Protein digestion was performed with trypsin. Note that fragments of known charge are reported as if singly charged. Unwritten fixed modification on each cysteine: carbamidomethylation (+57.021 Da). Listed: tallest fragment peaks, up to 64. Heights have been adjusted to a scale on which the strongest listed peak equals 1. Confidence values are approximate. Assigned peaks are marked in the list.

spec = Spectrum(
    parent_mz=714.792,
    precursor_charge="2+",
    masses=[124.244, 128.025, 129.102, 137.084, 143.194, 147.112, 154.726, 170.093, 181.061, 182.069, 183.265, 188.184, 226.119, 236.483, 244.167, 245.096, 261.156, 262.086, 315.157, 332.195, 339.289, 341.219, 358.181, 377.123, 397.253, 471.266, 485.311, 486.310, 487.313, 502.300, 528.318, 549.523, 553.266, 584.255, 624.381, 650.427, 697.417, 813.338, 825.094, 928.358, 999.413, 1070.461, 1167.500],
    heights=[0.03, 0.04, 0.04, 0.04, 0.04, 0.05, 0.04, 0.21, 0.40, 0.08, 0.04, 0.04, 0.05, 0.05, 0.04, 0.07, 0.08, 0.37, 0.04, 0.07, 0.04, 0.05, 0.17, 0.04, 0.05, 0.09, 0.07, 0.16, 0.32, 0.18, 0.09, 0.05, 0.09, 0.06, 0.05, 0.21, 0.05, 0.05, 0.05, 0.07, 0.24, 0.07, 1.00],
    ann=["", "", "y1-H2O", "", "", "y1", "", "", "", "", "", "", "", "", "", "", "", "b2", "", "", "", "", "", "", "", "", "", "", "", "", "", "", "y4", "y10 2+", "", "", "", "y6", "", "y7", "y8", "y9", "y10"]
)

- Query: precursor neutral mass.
  The calculation (m/z − 1.00728) × 2 returns 1427.569 Da.

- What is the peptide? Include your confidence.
  * NM[+15.9949]PAADMEQYDK - secure

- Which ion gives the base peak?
  At m/z 1167.500 the ion is y10, which denotes the last 10 residues (PAADMEQYDK), charge 1+.

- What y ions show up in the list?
  y1, y4, y6, y7, y8, y9 and y10.